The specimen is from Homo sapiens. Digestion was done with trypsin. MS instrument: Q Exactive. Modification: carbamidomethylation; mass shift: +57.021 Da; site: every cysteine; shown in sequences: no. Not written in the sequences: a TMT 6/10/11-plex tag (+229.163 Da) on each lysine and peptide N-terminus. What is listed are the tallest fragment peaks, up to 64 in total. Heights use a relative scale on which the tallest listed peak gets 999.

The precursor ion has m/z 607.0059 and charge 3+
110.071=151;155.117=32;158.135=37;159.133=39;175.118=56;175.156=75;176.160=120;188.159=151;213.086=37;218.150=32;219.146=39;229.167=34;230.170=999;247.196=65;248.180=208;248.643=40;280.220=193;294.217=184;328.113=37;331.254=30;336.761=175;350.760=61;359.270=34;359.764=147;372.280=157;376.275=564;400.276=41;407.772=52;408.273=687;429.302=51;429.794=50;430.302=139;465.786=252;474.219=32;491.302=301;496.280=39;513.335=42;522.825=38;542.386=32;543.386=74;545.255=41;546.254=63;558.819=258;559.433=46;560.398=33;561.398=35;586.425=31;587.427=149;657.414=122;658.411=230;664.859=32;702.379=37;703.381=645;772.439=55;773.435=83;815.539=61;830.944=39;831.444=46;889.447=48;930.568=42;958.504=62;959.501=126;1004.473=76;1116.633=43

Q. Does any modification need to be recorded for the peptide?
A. Yes, the peptide has deamidation on N3.

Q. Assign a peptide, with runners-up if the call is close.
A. KLN[Deamidated]DADPDDK
Reliability: 99%
Competing matches: n/a

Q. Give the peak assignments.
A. 213.086 = int(DP) | 230.170 = tag ion | 294.217 = b1^2 | 328.113 = int(DPD) | 350.760 = b2^2 | 376.275 = y1 | 408.273 = b3^2 | 465.786 = b4^2 | 491.302 = y2 | 558.819 = b6^2 | 559.433 = a1 | 587.427 = b1 | 664.859 = b8^2 | 703.381 = y4 | 815.539 = b3 | 889.447 = y6 | 930.568 = b4 | 1004.473 = y7 | 1116.633 = b6

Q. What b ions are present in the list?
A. b1, b2, b3, b4, b6 and b8.

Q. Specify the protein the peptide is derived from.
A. Serine/threonine-protein kinase PRP4 homolog (PRP4K, Q13523), residues 738 to 747.